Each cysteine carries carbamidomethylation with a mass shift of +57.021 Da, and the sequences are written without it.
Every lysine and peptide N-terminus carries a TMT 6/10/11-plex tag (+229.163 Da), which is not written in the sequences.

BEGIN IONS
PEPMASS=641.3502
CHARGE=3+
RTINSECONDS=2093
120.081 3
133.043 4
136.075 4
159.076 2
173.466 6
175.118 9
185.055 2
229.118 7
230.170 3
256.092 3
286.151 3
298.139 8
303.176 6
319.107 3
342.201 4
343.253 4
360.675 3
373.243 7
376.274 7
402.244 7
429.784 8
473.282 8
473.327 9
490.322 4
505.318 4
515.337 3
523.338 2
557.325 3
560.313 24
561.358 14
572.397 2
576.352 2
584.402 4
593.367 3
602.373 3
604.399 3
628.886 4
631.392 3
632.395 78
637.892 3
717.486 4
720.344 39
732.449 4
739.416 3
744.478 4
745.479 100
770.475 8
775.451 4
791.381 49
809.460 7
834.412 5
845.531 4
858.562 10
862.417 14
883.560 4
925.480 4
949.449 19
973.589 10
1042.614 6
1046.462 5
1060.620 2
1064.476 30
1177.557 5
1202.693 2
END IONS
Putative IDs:
#1 LFAALIDSAACSAVQR [99%]
PTMs: only the fixed ones | Error: -0.3 ppm | Matched intensity: 78% | Bonds covered: 15 of 15 | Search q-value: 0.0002 | From protein: Nucleoporin NUP188 (NUP188, G0SFH5) | Organism: Chaetomium thermophilum | Neutral mass: 1921.029 Da
Peaks accounted for:
* 175.118 = y1+ +R
* 303.176 = y2+ +Q
* 402.244 = y3+ +V
* 473.282 = y4+ +A
* 560.313 = y5+ +S
* 720.344 = y6+ +C
* 360.675 = y6++
* 791.381 = y7+ +A
* 862.417 = y8+ +A
* 949.449 = y9+ +S
* 1064.476 = y10+ +D
* 1177.557 = y11+ +I
* 343.253 = b1+ +L
* 490.322 = b2+ +F
* 561.358 = b3+ +A
* 632.395 = b4+ +A
* 745.479 = b5+ +L
* 858.562 = b6+ +I
* 973.589 = b7+ +D
* 1060.620 = b8+ +S
* 1202.693 = b10+ +AA
* 286.151 = y2-NH3+
* 1046.462 = y10-H2O+
* 1042.614 = b8-H2O+
* 604.399 = a4+
* 717.486 = a5+
* 159.076 = int SA
* 229.118 = int ID
* 319.107 = int ACS
* 342.201 = int LID
* 120.081 = immonium F
* 133.043 = immonium C(cam)
* 230.170 = tag ion

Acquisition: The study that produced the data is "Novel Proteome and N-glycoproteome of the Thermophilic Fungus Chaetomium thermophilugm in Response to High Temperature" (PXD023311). The sample under study is from Thermochaetoides thermophila. Sample details: strain: CGMCC 3.17990; material: mycelium; medium: CCM medium; time: 3 days growth; temperature: 30, 50 and 55 °C mixed in one TMT set; fraction: 14. The protein sample was treated with trypsin for digestion. Acquisition: HCD on Q Exactive Plus.